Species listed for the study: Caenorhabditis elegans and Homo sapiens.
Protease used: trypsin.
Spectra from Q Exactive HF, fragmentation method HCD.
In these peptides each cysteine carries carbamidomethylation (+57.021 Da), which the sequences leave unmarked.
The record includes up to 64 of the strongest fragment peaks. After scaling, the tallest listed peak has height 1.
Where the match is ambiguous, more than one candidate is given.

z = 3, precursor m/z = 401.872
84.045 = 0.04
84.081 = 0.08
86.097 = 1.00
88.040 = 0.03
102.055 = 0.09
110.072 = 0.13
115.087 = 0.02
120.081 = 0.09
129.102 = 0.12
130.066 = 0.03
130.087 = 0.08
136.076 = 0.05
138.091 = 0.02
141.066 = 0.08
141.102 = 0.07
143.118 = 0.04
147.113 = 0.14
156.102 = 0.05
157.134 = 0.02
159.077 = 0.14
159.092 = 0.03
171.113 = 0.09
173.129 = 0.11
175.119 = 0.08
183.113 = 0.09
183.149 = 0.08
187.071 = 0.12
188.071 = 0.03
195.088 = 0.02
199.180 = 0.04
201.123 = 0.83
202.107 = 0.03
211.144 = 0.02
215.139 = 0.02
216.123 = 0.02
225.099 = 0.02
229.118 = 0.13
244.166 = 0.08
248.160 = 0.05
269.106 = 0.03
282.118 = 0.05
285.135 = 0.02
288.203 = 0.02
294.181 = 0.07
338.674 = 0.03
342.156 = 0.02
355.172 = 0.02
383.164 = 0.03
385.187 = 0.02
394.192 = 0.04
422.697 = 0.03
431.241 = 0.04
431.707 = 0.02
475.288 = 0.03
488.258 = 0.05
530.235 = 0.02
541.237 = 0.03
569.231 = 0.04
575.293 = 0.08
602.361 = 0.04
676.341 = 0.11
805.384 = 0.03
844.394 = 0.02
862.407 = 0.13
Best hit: DLIGETSGHFK (firm, 99%)
Mods: none | Explained intensity: 75% | Bond coverage: 9 of 10 | Protein: Annexin (nex-2, Q27512) | Precursor neutral mass: 1202.594 Da | Order taken from the database: D1-L2
Peak labels: {"immonium E-H2O": 84.045, "immonium K-NH3": 84.081, "immonium L/I": 86.097, "a1": 88.040, "immonium E": 102.055, "immonium H": 110.072, "immonium F": 120.081, "y1-H2O": 129.102, "y1-NH3": 130.087, "internal-IG-CO": 143.118, "y1": 147.113, "internal-GE-CO": 159.077, "internal-IG": 171.113, "internal-GE": 187.071, "internal-GH": 195.088, "a2": 201.123, "y3++": 216.123, "b2": 229.118, "internal-SGH": 282.118, "internal-HF": 285.135, "y2": 294.181, "y6++": 338.674, "internal-GHF": 342.156, "y7-H2O++": 394.192, "y8-H2O++": 422.697, "y3": 431.241, "y8++": 431.707, "y4": 488.258, "y5": 575.293, "y6": 676.341, "y7": 805.384, "y8-H2O": 844.394, "y8": 862.407}